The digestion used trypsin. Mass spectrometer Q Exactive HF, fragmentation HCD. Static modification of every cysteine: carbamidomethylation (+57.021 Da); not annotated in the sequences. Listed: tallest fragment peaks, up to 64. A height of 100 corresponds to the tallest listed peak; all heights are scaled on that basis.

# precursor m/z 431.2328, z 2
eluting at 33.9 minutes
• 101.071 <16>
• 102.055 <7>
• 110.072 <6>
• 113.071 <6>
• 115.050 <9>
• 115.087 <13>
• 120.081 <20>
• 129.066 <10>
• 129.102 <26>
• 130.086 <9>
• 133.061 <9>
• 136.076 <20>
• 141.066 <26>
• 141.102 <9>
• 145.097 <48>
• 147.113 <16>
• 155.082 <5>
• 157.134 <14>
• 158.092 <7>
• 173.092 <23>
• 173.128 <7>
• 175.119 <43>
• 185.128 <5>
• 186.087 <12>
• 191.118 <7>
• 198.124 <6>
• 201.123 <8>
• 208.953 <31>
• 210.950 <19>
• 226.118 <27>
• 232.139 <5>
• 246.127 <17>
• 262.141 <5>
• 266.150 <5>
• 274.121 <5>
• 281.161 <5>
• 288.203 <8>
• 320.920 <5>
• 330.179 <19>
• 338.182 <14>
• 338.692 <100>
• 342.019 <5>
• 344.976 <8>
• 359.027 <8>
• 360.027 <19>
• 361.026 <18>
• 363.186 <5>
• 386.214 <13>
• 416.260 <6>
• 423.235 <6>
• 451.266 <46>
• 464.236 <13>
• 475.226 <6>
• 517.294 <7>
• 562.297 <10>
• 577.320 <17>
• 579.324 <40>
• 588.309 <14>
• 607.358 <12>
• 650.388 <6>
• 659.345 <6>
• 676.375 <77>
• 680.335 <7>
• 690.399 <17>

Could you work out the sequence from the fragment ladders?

The 2+ precursor at m/z 431.2328 corresponds to a neutral mass of 860.451 Da.

The y series goes from the C-terminus, and its starting value is water plus a proton (19.018):
y1 175.119: +156.101 = R
y2 338.182: +163.063 = Y
y3 451.266: +113.084 = L/I
y4 579.324: +128.058 = Q
y5 676.375: +97.051 = P
What remains between the final y ion and the whole peptide (MH+)? 185.08 = a gap that could be A + N, or G + Q

b series, N-terminal end first, starting from the mass of a proton (1.007):
b(n) 115.050: +114.043 = perhaps N, or G + G
b(n) 186.087: +71.037 = A

So far the sequence reads <114.043>APQLYR, with masses in place of the unread parts. I and L are not distinguished.

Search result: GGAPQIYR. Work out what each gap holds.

114.043: GG, 114.043 by calculation
Calculated mass 860.450 Da; observed 860.451 Da.

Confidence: 0.99
Fragment annotation: 338.692 [y5 2+], 676.375 [y5], 451.266 [y3], 175.119 [y1], 579.324 [y4], 226.118 [GAP internal], 136.076 [imm Y], 330.179 [y5-NH3 2+], 101.071 [imm Q], 338.182 [y2], 186.087 [b3], 562.297 [y4-NH3], 115.050 [b2], 158.092 [a3], 659.345 [y5-NH3]